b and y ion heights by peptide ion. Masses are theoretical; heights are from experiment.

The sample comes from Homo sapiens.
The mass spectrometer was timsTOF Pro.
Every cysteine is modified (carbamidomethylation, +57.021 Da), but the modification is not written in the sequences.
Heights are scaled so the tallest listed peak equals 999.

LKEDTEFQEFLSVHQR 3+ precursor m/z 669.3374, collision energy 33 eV
440.236 798 y(3)
539.305 733 y(4)
560.761 724 b(9)++
587.304 816 b(5)
626.337 999 y(5)
716.346 477 b(6)
734.354 183 b(12)++
739.421 532 y(6)
818.392 632 y(13)++
863.415 596 b(7)
882.913 907 y(14)++
886.489 678 y(7)
946.961 935 y(15)++
1015.532 578 y(8)
1120.516 449 b(9)
1143.591 467 y(9)
1267.584 568 b(10)
1419.702 486 y(11)

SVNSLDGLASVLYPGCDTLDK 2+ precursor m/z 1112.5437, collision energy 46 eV
388.183 307 b(4)
616.294 152 b(6)
673.315 252 b(7)
786.399 307 b(8)
808.351 149 y(7)
857.436 270 b(9)
905.403 999 y(8)
1043.537 140 b(11)
1068.467 255 y(9)
1156.621 30 b(12)
1181.551 137 y(10)
1280.619 246 y(11)
1319.684 58 b(13)
1367.651 246 y(12)
1416.737 106 b(14)
1438.688 143 y(13)

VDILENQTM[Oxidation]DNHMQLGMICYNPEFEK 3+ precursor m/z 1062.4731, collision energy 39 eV
276.155 516 y(2)
328.187 647 b(3)
441.271 999 b(4)
570.313 843 b(5)
649.319 581 y(5)
684.356 663 b(6)
763.362 385 y(6)
926.425 483 y(7)
1060.498 426 b(9)
1063.461 966 y(17)++
1086.456 426 y(8)
1130.497 500 b(19)++
1199.540 483 y(9)
1308.553 794 y(21)++
1387.602 344 y(11)
1426.627 303 b(12)

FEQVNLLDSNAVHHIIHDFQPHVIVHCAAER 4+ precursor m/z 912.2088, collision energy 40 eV
372.166 788 y(6)++
405.177 317 b(3)
446.236 244 y(4)
504.245 877 b(4)
606.266 812 y(5)
644.833 357 y(11)++
731.372 260 b(6)
842.394 577 y(7)
915.979 796 b(16)++
955.478 690 y(8)
964.981 999 y(16)++
1054.546 162 y(9)
1191.605 512 y(10)
1243.635 772 y(21)++
1288.658 625 y(11)
1300.656 487 y(22)++

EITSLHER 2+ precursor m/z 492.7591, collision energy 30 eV
243.134 361 b(2)
304.162 236 y(2)
344.182 78 b(3)
441.220 236 y(3)
554.305 459 y(4)
641.337 226 y(5)
742.384 999 y(6)
855.468 224 y(7)

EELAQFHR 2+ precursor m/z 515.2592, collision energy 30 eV
259.092 337 b(2)
312.178 522 y(2)
372.177 309 b(3)
459.246 557 y(3)
587.305 544 y(4)
658.342 999 y(5)
718.341 229 b(6)
771.426 668 y(6)
855.400 328 b(7)
900.469 344 y(7)

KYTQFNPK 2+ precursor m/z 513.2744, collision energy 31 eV
244.166 817 y(2)
358.208 938 y(3)
505.277 365 y(4)
633.336 252 y(5)
668.340 678 b(5)
734.383 999 y(6)
782.383 356 b(6)
879.436 947 b(7)
897.446 686 y(7)

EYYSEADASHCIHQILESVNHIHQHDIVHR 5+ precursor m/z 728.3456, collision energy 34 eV
293.113 922 b(2)
452.741 956 y(7)++
456.177 973 b(3)
521.271 862 y(8)++
524.330 77 y(4)
639.357 999 y(5)
703.363 85 y(11)++
776.416 717 y(6)
904.475 623 y(7)
917.477 726 y(15)++
1041.534 692 y(8)
1106.578 452 y(18)++
1291.677 418 y(10)